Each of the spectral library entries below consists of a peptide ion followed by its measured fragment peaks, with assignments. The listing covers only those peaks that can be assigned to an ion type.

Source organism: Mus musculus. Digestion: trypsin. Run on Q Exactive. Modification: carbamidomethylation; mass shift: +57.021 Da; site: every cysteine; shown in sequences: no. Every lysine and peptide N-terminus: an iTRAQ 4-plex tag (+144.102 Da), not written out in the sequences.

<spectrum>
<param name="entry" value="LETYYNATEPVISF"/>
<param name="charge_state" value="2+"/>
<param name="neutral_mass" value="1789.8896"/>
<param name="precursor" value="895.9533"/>
<mzs>102.055 120.081 136.076 145.108 166.086 169.134 173.128 197.128 201.123 230.198 231.098 253.118 258.193 278.114 310.212 387.236 397.244 470.273 488.284 623.353 633.336 651.348 786.415 814.410 928.454 999.491 1082.530 1211.573 1212.561 1229.581</mzs>
<intensities>7.0 15.1 45.4 15.1 31.1 99.0 12.6 100.0 27.8 7.3 7.8 38.5 17.2 9.8 18.9 29.2 9.3 55.8 61.6 39.8 43.7 96.3 17.0 60.6 62.2 38.3 21.9 8.9 7.6 9.9</intensities>
<annotation>"immonium E" "immonium F" "immonium Y" "whole tag" "y(1)+" "int. PV-CO" "int. IS-CO" "int. PV" "int. IS" "a(1)+" "int. ET" "y(2)+" "b(1)+" "int. YN" "int. PVI" "b(2)+" "int. PVIS" "b(3)-H2O+" "b(3)+" "a(4)+" "b(4)-H2O+" "b(4)+" "a(5)+" "b(5)+" "b(6)+" "b(7)+" "b(8)-H2O+" "b(9)-H2O+" "b(9)-NH3+" "b(9)+"</annotation>
</spectrum>
ID confidence: secure

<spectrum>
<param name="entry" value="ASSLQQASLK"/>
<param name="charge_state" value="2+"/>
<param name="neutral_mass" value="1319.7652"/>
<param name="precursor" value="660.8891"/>
<mzs>145.108 188.151 216.146 291.215 362.215 372.200 390.210 404.299 475.300 485.284 491.331 503.295 562.367 631.354 673.400 690.428 759.411 801.461</mzs>
<intensities>85.5 22.2 24.4 100.0 15.5 38.0 35.2 42.3 17.2 27.4 43.1 19.7 34.5 26.5 17.5 16.3 15.0 17.8</intensities>
<annotation>"whole tag" "a(1)+" "b(1)+" "y(1)+" "a(3)+" "b(3)-H2O+" "b(3)+" "y(2)+" "a(4)+" "b(4)-H2O+" "y(3)+" "b(4)+" "y(4)+" "b(5)+" "y(5)-NH3+" "y(5)+" "b(6)+" "y(6)-NH3+"</annotation>
</spectrum>
ID confidence: secure